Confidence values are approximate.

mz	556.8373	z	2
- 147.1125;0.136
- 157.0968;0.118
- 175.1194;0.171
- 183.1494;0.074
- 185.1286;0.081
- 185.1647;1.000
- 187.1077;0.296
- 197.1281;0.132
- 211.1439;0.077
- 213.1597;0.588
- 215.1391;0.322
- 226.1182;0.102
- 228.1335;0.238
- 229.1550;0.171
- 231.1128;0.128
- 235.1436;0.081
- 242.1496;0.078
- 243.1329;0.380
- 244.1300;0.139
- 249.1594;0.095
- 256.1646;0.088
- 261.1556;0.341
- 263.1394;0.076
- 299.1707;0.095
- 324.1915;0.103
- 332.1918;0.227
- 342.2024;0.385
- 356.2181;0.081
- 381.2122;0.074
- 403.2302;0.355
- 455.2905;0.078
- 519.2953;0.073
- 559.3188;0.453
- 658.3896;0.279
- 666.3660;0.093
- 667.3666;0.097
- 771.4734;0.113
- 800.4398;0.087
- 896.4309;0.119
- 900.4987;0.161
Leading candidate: VLELVGVAANK
P(correct): 99%
Mods: none; Calculated mass: 1111.6601 Da; Explained intensity: 72%; Bonds covered: 8 of 10; Protein: Serine hydroxymethyltransferase (MMYC01_202659, A0A175WE49); Position in protein: 426-436; Species: Madurella mycetomatis; Observed mass: 1111.660 Da; Stretches of unproven order: V1-L2, G6-V7
Ions assigned: 147.1125 y1; 157.0968 internal VG; 185.1647 a2; 213.1597 b2; 215.1391 internal LE-CO; 228.1335 internal GVA; 242.1496 internal VAA; 243.1329 internal LE; 244.1300 y2-NH3; 256.1646 internal VGV; 261.1556 y2; 299.1707 internal GVAA; 324.1915 b3-H2O; 332.1918 y3; 342.2024 b3; 356.2181 internal LEL; 403.2302 y4; 455.2905 b4; 559.3188 y6; 658.3896 y7; 771.4734 y8

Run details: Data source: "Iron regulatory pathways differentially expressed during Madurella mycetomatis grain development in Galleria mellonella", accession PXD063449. The sample is from Madurella mycetomatis. Sample conditions: strain: MM55; material: mycelia; treatment: iron limitation; time: 7 days; medium: iron-deplete yeast nitrogen base with glucose and glutamine, pH 6.5; extract: SDS lysate, FASP tryptic digest. Proteolytic enzyme: trypsin. Fragment spectra were generated by HCD and measured on Q Exactive.